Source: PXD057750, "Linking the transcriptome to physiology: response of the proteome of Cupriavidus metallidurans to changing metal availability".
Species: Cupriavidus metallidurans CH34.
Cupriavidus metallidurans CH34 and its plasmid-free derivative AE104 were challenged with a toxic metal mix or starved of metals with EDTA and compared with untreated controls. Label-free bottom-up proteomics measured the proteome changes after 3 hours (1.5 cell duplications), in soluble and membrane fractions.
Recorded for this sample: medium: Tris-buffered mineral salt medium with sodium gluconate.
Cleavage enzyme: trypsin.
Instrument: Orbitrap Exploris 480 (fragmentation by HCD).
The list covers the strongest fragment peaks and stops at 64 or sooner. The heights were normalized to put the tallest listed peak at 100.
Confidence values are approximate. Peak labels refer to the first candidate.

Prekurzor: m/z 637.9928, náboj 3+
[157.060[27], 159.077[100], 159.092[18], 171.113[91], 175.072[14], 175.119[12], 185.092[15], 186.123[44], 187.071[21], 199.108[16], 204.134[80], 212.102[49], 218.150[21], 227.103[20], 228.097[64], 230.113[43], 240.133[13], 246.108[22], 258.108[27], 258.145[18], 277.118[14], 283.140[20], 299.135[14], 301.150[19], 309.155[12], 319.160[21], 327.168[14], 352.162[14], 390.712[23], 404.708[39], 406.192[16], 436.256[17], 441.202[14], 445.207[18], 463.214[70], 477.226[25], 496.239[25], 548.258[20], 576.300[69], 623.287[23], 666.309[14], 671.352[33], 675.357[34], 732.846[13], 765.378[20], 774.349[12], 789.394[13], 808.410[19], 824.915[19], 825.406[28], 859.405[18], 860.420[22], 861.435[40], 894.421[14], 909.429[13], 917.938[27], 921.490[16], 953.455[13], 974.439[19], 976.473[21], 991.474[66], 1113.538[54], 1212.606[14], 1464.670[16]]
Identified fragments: 218.150 (y2 +AK), 436.256 (y4 +AF), 666.309 (y6 +DD), 765.378 (y7 +V), 894.421 (y8 +E), 991.474 (y9 +P), 496.239 (y9²⁺), 671.352 (b5), 808.410 (b6 +H), 404.708 (b6²⁺), 921.490 (b7 +L), 974.439 (y9-NH3), 199.108 (b3-NH3²⁺), 159.092 (immonium W)
Peptide candidates:
#1 K(+57.02)VEWAHLPEVDDAFAK (fairly high)
#2 (+57.02)-KVEWAHLPEVDDAFAK (very low)
Modifications: carbamidomethylation on K1
Mass error: +2.0 ppm
Intensity explained: 19%
From protein: Trigger factor (tig, Q1LM61)
Residues: 251-266